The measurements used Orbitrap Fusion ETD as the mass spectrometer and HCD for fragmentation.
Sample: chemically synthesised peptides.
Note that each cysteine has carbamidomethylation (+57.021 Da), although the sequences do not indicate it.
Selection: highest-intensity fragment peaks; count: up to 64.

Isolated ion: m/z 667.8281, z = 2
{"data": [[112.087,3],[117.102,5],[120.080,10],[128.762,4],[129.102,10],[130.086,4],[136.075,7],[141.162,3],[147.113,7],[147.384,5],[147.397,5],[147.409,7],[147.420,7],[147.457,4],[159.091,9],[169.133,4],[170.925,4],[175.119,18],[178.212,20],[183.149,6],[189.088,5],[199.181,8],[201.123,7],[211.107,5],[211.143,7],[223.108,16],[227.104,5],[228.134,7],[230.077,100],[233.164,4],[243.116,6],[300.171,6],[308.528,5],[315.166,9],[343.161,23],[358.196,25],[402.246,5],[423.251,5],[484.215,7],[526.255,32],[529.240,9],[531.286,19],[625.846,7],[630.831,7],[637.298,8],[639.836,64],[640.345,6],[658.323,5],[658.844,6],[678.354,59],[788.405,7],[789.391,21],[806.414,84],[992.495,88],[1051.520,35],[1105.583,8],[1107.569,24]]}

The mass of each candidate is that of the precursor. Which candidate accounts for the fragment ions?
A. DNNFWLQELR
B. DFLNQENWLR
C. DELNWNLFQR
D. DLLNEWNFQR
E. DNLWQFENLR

Answer: E (DNLWQFENLR).

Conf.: confident, 99%
Ion assignments:
- 112.09: imm. R-NH3
- 120.08: imm. F
- 159.09: imm. W
- 175.12: y1
- 228.13: NL internal
- 230.08: b2
- 300.17: LW internal
- 315.17: a3
- 343.16: b3
- 402.25: y3
- 529.24: b4
- 531.29: y4
- 678.35: y5
- 788.41: y6-H2O
- 789.39: y6-NH3
- 806.41: y6
- 992.50: y7
- 1105.58: y8